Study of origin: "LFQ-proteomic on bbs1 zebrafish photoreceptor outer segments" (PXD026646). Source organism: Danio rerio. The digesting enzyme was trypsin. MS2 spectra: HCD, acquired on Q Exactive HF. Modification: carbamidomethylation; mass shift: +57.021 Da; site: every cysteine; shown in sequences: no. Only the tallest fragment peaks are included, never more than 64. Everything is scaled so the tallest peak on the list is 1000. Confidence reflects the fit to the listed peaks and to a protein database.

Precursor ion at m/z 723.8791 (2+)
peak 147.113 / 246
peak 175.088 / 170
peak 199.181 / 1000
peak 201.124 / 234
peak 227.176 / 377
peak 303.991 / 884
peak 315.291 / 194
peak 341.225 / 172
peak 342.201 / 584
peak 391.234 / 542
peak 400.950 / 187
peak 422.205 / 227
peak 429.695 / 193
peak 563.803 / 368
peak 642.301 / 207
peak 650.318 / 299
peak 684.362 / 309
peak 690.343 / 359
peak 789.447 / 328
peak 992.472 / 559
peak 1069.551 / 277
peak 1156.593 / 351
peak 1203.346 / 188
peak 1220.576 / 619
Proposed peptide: ILDIDNIDLAM[Oxidation]GK
Certainty: 0.99
Chemical formula: C62H107N15O22S
Bond coverage: 7 of 12
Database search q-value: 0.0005
Organism: Danio rerio
Residues whose order the peaks leave open: D5-N6, D8-L9, A10-G12
Identified fragments:
147.113	y1
199.181	a2
227.176	b2
342.201	b3
422.205	y4
650.318	y6
684.362	b6
992.472	y9
1220.576	y11